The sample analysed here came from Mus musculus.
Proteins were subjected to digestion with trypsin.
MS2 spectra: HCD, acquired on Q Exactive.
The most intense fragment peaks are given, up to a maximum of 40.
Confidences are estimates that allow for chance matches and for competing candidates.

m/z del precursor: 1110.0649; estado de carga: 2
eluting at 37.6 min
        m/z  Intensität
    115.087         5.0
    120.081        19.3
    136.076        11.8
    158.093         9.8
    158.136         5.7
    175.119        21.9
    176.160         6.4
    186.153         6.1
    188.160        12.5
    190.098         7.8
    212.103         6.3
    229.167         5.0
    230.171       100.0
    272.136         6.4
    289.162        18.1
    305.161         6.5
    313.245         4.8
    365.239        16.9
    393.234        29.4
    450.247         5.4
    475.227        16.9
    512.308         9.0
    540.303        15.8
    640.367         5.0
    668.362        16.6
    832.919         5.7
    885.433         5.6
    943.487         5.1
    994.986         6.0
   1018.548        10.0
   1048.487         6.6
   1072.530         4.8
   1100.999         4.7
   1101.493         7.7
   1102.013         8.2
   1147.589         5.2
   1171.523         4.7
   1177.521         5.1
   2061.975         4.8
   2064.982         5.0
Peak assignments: y(1) +R (175.119), y(2) +N (289.162), y(4) +GE (475.227), y(7) +GK(tmt)E (1018.548), y(8) +E (1147.589), b(1) +(tmt)-Y (393.234), b(2) +F (540.303), b(3) +Q (668.362), b(5) +FQ (943.487), b(6) +E (1072.530), y(1)-NH3 (158.093), y(2)-NH3 (272.136), a(1) (365.239), a(2) (512.308), a(3) (640.367), imm. F (120.081), imm. Y (136.076), whole tag (230.171)
Peptide matches:
1) (tmt)-YFQFQEEGK(tmt)EGENR | 99%
PTMs: a TMT 6/10/11-plex tag on the N-terminus and a TMT 6/10/11-plex tag on K9
Formula: C93[13C]8H149N23[15N]2O31
Calculated monoisotopic mass: 2218.1060 Da
Precursor mass error: +4.1 ppm
Share of listed intensity explained: 70%
Backbone bonds with an ion: 9 of 13
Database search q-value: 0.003
Neutral mass: 2218.115 Da
Order taken from the database: F4-Q5, G8-E10, G11-E12